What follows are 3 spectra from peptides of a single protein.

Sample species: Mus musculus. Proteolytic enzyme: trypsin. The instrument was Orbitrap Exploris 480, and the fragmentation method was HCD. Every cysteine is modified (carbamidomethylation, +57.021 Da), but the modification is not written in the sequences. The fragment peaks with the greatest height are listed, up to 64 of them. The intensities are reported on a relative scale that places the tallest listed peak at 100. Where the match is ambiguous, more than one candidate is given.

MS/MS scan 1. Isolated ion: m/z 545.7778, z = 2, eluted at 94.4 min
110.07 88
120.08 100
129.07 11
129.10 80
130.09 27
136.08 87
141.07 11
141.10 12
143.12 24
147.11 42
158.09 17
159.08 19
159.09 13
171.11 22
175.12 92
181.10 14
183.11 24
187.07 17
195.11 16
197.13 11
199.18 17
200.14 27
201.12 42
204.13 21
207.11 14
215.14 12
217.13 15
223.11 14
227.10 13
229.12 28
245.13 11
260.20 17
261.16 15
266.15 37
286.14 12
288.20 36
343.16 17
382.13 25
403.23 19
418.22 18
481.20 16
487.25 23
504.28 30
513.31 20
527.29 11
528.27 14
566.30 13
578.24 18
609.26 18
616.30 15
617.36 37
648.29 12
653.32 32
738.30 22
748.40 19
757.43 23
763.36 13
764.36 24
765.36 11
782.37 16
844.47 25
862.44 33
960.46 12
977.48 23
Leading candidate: LDNMLSELR
Confidence: fairly high
Identified fragments: 158.09 (y1-NH3) | 175.12 (y1) | 201.12 (a2) | 229.12 (b2) | 288.20 (y2) | 343.16 (b3) | 487.25 (y4-NH3) | 504.28 (y4) | 617.36 (y5) | 748.40 (y6) | 862.44 (y7) | 977.48 (y8)
Probable second peptide in the scan: DEHVQELESYIDR, 3+, precursor 544.92. Ions: 382.13 (b3) | 609.26 (b5) | 653.32 (y5) | 738.30 (b6) | 782.37 (y6)

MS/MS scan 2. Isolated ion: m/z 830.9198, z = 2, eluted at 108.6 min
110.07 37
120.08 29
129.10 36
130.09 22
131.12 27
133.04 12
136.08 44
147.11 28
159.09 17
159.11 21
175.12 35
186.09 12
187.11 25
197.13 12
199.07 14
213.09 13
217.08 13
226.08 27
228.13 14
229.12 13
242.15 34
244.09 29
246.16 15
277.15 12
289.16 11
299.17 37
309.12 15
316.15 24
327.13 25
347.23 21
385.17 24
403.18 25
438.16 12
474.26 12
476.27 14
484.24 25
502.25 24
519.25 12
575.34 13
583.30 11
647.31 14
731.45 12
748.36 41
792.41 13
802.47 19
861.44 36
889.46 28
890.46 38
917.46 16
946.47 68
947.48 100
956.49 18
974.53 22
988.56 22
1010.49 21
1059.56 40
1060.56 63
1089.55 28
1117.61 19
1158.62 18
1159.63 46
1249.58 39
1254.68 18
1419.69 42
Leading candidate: LQGLCDLLTQTENR
Confidence: high
Identified fragments: 133.04 (imm C(cam)) | 175.12 (y1) | 242.15 (b2) | 289.16 (y2) | 299.17 (b3) | 519.25 (y4) | 647.31 (y5) | 748.36 (y6) | 861.44 (y7) | 974.53 (y8) | 1089.55 (y9) | 1249.58 (y10) | 1419.69 (y12)
Probable second peptide in the scan: SVTDVVIGPLCTSVGR, 2+, precursor 830.44. Ions: 187.11 (b2) | 403.18 (b4) | 502.25 (b5) | 792.41 (y7) | 889.46 (y8) | 946.47 (y9) | 1059.56 (y10)

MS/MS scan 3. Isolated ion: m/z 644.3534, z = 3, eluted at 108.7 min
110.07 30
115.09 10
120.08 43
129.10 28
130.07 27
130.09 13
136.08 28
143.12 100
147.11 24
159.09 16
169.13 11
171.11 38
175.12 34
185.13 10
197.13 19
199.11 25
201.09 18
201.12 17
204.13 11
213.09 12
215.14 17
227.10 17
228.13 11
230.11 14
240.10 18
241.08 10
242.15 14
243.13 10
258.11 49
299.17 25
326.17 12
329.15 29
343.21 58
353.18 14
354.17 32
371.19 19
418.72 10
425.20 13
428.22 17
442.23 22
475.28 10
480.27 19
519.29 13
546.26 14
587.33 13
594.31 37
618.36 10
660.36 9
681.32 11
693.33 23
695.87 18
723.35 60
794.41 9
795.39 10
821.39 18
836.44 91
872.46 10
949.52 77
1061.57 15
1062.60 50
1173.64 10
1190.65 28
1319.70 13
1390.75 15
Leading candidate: AVQEIAEQLLLENHPAR
Confidence: fairly high
Identified fragments: 110.07 (imm H) | 143.12 (a2) | 171.11 (b2) | 175.12 (y1) | 185.13 (int. IA) | 201.09 (int. AE) | 215.14 (int. EI-CO) | 228.13 (int. VQ) | 230.11 (int. QE-CO) | 240.10 (int. QE-H2O) | 242.15 (int. QL) | 243.13 (int. EI) | 258.11 (int. QE) | 299.17 (b3) | 329.15 (int. AEQ) | 343.21 (y3) | 353.18 (int. QEI-H2O) | 371.19 (int. QEI) | 418.72 (y7++) | 428.22 (b4) | 442.23 (int. QEIA) | 480.27 (y4) | 594.31 (y5) | 660.36 (y11++) | 695.87 (y12++) | 723.35 (y6) | 836.44 (y7) | 872.46 (y15-NH3++) | 949.52 (y8) | 1062.60 (y9) | 1173.64 (y10-NH3) | 1319.70 (y11) | 1390.75 (y12)

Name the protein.
Dystonin (Dst, Q91ZU6).